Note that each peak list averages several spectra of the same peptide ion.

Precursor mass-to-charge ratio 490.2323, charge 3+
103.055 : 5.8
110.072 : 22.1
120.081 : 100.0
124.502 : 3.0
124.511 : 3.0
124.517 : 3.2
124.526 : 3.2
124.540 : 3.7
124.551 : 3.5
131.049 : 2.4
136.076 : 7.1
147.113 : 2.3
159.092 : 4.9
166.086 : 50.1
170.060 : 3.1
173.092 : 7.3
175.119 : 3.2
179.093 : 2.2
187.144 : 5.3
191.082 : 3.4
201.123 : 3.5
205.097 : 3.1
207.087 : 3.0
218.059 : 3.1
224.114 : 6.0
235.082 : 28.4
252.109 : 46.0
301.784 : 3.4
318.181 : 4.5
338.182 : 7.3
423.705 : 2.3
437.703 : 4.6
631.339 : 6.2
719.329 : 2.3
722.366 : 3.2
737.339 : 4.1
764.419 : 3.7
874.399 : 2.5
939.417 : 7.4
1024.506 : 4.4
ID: NHPGVMTHVC[+57.0215]GLF (confidence 90%)
PTMs: carbamidomethylation on C10; Monoisotopic mass: 1467.6751 Da; Share of listed intensity explained: 72%; Bonds covered: 4 of 12; Protein match: Acetolactate synthase isozyme 1 small subunit (ilvN, P0ADF8); Position in protein: 17-29; Taxon: Escherichia coli; Residues the ladder does not order: N1-H2, P3-T7, V9-L12
Explained peaks:
110.072 → immonium H
120.081 → immonium F
166.086 → y1
218.059 → internal-C[+57.0215]G
224.114 → a2
235.082 → b2-NH3
252.109 → b2
318.181 → y3-H2O
338.182 → internal-THV
437.703 → b8++
719.329 → b7-H2O
737.339 → b7
874.399 → b8

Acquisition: Sample organism: Escherichia coli. The spectra were recorded with HCD fragmentation.